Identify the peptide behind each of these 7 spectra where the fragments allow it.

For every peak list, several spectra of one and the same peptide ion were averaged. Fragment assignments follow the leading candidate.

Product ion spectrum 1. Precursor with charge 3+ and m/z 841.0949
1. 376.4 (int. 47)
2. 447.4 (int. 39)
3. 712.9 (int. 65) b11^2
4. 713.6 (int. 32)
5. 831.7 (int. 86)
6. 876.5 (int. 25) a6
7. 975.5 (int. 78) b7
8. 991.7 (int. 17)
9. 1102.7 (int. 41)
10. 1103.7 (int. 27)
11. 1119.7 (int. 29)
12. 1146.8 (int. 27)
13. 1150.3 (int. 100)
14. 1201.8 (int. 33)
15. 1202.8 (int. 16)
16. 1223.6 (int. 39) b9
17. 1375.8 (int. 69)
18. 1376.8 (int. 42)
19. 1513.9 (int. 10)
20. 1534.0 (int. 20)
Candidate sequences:
1) [iTRAQ8plex]-NLEEGGAFTNSSAEDMLK[iTRAQ8plex] 0.60

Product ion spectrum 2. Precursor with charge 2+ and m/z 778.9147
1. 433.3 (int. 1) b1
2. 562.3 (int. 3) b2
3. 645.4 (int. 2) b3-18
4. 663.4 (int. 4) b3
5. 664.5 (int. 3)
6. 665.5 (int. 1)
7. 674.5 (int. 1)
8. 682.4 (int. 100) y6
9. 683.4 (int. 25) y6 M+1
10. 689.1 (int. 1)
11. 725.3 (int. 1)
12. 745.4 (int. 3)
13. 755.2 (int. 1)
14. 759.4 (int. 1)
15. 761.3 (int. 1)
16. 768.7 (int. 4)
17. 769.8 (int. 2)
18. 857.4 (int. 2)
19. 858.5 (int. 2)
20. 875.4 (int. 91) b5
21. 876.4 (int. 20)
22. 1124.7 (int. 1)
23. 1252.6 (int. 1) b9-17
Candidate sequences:
1) [iTRAQ8plex]-QETPDPPEALR 0.90

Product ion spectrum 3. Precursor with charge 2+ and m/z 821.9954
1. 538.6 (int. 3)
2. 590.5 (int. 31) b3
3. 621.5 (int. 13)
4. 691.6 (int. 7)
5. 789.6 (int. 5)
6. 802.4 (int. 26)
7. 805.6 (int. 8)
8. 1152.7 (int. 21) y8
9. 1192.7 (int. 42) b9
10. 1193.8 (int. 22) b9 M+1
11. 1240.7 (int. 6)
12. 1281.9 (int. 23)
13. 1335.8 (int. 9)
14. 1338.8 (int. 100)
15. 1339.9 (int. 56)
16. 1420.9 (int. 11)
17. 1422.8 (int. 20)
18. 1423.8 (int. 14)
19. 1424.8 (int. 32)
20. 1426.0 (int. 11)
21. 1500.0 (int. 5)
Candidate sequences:
1) [iTRAQ8plex]-SVVVTLSSDK[iTRAQ8plex] 0.90

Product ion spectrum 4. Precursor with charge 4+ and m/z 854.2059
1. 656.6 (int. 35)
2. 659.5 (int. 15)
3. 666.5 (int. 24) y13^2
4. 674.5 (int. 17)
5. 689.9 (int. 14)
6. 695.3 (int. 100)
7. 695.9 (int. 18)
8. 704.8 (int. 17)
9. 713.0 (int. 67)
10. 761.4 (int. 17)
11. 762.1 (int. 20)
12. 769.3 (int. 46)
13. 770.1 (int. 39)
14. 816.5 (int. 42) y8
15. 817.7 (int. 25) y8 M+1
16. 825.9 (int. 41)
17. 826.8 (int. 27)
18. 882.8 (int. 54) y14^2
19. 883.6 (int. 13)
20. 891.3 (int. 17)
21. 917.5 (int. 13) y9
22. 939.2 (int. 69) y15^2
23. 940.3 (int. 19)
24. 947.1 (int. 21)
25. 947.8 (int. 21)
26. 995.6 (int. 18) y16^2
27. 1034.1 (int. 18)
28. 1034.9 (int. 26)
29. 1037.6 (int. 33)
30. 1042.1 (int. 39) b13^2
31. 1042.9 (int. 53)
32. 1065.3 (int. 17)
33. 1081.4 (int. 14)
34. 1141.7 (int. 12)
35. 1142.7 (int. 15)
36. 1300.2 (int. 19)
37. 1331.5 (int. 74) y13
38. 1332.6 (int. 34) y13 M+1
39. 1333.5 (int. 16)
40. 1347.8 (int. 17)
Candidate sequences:
1) [iTRAQ8plex]-AQNNVM[Oxidation]FEGILLK[iTRAQ8plex]PSMVTPGAEATDR 0.90

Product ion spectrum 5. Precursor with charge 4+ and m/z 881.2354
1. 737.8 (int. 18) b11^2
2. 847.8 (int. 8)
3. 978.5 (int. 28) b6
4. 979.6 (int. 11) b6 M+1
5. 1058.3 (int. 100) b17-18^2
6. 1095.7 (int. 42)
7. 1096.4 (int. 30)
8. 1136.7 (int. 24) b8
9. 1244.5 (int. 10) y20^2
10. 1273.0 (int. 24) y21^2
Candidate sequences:
1) [iTRAQ8plex]-FEQGVIGTPQLTDSIEIPESVEVLGQK[iTRAQ8plex] 0.60

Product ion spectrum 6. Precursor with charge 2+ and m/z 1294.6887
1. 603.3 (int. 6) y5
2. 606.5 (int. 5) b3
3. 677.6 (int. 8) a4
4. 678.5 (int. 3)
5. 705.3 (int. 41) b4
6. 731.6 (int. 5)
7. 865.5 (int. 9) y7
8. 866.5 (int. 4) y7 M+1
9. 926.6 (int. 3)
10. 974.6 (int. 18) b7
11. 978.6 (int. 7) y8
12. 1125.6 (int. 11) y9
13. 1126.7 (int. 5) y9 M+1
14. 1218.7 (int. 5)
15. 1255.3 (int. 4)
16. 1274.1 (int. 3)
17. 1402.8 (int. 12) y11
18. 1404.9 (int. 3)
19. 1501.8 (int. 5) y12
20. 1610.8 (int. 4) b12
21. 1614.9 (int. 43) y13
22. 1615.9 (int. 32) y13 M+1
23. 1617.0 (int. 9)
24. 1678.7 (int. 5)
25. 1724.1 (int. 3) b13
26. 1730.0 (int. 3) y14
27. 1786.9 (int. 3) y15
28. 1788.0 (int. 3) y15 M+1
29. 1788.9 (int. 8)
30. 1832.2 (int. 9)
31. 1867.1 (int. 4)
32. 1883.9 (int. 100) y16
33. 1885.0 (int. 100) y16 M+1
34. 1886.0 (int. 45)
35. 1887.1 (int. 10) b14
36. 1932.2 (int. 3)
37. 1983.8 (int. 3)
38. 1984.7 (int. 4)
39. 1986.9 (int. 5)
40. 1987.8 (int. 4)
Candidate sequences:
1) [iTRAQ8plex]-FPGVPGDLVNYFLYVAEEVR 0.98

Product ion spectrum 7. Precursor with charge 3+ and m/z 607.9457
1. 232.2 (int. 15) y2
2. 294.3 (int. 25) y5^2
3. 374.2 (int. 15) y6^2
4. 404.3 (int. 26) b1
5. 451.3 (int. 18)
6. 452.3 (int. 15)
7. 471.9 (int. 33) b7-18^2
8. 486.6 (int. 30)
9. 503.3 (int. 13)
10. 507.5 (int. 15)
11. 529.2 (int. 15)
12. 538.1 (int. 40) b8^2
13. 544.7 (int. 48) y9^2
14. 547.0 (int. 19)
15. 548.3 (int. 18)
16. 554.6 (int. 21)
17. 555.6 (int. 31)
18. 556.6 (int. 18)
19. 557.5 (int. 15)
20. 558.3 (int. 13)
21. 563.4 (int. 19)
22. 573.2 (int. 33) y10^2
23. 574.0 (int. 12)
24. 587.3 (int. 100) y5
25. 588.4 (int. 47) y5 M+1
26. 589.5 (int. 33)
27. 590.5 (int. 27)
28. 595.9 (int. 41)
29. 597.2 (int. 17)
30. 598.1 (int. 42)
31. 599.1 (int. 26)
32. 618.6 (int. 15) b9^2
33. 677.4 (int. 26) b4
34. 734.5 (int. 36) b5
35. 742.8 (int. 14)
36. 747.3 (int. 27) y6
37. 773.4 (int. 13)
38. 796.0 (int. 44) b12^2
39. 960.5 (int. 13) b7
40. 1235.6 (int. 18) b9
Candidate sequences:
1) [iTRAQ8plex]-VDASGPEDC[Carbamidomethyl]PEEGR 0.99

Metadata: Source organism: Arabidopsis thaliana. The fragmentation method was CID. Fragment masses are of low resolution, good to about 0.5 m/z.